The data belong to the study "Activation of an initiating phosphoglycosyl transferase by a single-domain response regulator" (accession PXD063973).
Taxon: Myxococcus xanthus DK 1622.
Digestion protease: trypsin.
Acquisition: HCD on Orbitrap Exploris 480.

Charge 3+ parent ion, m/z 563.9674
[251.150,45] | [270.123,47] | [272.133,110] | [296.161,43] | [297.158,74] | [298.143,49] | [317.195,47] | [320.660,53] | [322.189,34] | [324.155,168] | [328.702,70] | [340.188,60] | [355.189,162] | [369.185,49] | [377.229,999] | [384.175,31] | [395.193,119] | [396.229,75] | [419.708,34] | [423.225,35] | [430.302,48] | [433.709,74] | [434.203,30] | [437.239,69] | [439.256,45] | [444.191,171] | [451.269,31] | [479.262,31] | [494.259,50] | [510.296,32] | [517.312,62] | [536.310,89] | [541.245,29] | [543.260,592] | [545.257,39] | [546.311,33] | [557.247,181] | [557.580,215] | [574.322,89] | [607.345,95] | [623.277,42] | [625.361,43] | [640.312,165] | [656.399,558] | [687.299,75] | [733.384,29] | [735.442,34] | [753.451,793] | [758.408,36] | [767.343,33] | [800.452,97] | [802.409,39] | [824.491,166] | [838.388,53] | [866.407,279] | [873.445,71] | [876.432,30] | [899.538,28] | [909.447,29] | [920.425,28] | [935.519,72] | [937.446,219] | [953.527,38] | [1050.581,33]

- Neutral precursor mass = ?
  1688.880 Da; that is (m/z − 1.00728) times 3.

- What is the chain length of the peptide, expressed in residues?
  A total of 16 residues.

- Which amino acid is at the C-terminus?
  Lysine (K).

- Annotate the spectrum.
  297.158 PAQ internal | 298.143 PEA internal | 324.155 PPE internal | 328.702 y6²⁺ | 340.188 PEL internal | 377.229 y7²⁺ | 395.193 PPEA internal | 396.229 b4 | 430.302 y4 | 437.239 PPEL internal | 439.256 PELV internal | 444.191 PAQM(ox) internal | 479.262 b5-CH4SO | 510.296 PELVA internal | 536.310 PPELV internal | 541.245 PAQM(ox)P internal | 543.260 b5 | 574.322 y11²⁺ | 607.345 PPELVA internal | 640.312 b6 | 656.399 y6 | 735.442 y7-H2O | 753.451 y7 | 802.409 b8-CH4SO | 824.491 y8 | 866.407 b8 | 873.445 b9-CH4SO | 909.447 a9 | 920.425 b9-NH3 | 935.519 y9-H2O | 937.446 b9 | 953.527 y9 | 1050.581 y10

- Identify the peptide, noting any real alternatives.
  VPAQM(ox)PPEAPPELVAK
Estimated probability: 0.95

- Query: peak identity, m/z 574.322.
  m/z 574.322 = y11²⁺; the last 11 residues (PPEAPPELVAK), charge 2+.

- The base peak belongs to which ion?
  It is y7²⁺ at m/z 377.229: the last 7 residues (PPELVAK), charge 2+.

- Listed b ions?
  b4, b5, b6, b8 and b9.

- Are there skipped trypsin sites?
  None present.